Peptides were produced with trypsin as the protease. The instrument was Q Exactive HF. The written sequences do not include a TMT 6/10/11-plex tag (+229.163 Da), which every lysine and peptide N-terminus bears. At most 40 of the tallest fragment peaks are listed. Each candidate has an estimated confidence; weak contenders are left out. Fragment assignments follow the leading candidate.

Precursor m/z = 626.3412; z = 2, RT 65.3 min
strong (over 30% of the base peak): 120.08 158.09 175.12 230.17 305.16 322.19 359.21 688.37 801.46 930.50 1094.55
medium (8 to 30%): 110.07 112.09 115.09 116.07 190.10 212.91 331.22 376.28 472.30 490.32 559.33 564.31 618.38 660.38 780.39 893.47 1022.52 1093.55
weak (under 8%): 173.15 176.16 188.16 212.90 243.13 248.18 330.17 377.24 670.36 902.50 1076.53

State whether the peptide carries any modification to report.
No modification to report.

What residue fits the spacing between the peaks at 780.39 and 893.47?
They sit 113.08 apart, and that matches leucine or isoleucine (L/I) (residue mass 113.08).

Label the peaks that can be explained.
mz,ion
175.12,y1 +R
322.19,y2 +F
564.31,y4 +LE
780.39,y6 +SE
893.47,y7 +L
359.21,b1 +E
472.30,b2 +L
559.33,b3 +S
688.37,b4 +E
801.46,b5 +L
930.50,b6 +E
158.09,y1-NH3
305.16,y2-NH3
670.36,b4-H2O
331.22,a1
660.38,a4
902.50,a6
243.13,internal EL
330.17,internal LSE
112.09,imm R-NH3
120.08,imm F
230.17,cleaved tag

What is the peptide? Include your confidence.
ELSELEFR 0.99

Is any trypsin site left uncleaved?
No site was missed.